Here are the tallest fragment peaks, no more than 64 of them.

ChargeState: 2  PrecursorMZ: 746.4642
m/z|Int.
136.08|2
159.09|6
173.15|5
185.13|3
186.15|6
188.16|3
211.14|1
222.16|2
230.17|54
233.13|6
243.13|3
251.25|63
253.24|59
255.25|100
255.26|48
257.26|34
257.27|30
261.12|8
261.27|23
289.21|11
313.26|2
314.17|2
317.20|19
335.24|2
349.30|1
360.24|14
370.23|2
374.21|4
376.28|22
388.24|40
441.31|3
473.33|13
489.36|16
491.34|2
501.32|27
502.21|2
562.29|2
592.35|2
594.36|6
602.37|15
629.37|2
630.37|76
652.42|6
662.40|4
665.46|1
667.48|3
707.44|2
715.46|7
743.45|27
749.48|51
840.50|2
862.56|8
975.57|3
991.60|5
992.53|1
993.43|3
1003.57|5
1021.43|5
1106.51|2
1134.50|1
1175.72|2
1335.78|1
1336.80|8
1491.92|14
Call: [+229.1629]-SAIELPYLK[+229.1629]
Assignment confidence: high, 99%
Modifications: a TMT 6/10/11-plex tag on the N-terminus and a TMT 6/10/11-plex tag on K9
Chemical formula: C65[13C]8H120N12[15N]2O18
Precursor mass error: +1.6 ppm
Bond coverage: 8 of 8
Precursor neutral mass: 1490.914 Da
Labelled peaks:
Imm-Y 136.08
tag ion 230.17
a1 289.21
internal-AIE 314.17
b1 317.20
a2 360.24
b2-H2O 370.23
internal-LPY 374.21
y1 376.28
b2 388.24
a3 473.33
y2 489.36
b3 501.32
a4 602.37
b4 630.37
y3 652.42
a5 715.46
b5 743.45
y4 749.48
b6 840.50
y5 862.56
a7 975.57
y6 991.60
b7 1003.57
y8 1175.72
p 1491.92

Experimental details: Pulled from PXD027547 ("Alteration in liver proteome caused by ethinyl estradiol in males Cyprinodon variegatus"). Origin (species): Cyprinodon variegatus. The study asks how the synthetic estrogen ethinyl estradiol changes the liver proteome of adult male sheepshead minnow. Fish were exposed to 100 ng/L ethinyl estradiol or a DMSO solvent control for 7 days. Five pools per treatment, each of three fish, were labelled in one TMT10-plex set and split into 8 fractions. Conditions of this sample: run type: fraction series; material: liver; sex: male; TMT mix: 5 ethinyl estradiol 100 ng/L pools and 5 solvent control (DMSO) pools; time: 7 days exposure. Proteins were subjected to digestion with trypsin. Data were collected on LTQ Orbitrap Elite.